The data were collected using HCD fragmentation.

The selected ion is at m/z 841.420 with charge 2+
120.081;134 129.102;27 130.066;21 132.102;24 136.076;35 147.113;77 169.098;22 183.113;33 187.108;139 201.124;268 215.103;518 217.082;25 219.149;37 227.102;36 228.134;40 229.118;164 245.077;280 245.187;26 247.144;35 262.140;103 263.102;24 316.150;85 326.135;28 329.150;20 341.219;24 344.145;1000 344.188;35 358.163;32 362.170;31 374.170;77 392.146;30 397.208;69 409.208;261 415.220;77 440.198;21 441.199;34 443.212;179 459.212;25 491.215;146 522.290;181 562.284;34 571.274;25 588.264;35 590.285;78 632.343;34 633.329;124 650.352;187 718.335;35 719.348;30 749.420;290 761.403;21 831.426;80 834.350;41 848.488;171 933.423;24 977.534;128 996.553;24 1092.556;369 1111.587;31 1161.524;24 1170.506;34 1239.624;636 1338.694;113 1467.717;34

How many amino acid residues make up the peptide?
The peptide has 14 residues.

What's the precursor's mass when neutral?
1680.825 Da. Working: subtract the proton mass 1.00728 from the m/z, then multiply by 2.

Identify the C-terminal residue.
Lysine (K).

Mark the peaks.
147.113 y1 +K | 262.140 y2 +D | 409.208 y3 +F | 522.290 y4 +I | 650.352 y5 +Q | 749.420 y6 +V | 848.488 y7 +V | 977.534 y8 +E | 1092.556 y9 +D | 1239.624 y10 +F | 1338.694 y11 +V | 215.103 b2 +VD | 344.145 b3 +E | 443.212 b4 +V | 590.285 b5 +F | 834.350 b7 +DE | 933.423 b8 +V | 129.102 y1-H2O | 632.343 y5-H2O | 633.329 y5-NH3 | 326.135 b3-H2O | 187.108 a2 | 316.150 a3 | 415.220 a4 | 562.284 a5 | 201.124 int EV-CO | 217.082 int DE-CO | 219.149 int VF-CO | 228.134 int VQ | 229.118 int EV | 245.077 int DE | 247.144 int VF | 263.102 int FD | 341.219 int VQI | 362.170 int VFD | 392.146 int FDE | 491.215 int DEVF | 120.081 F immonium

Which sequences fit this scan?
1. VDEVFDEVVQIFDK (very strong)

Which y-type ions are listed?
y1, y2, y3, y4, y5, y6, y7, y8, y9, y10 and y11.

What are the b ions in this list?
b2, b3, b4, b5, b7 and b8.

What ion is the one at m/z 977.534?
The signal at m/z 977.534 is annotated y8: the last 8 residues (EVVQIFDK), charge 1+.

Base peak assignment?
The signal at m/z 344.145 corresponds to b3, namely the first 3 residues (VDE), charge 1+.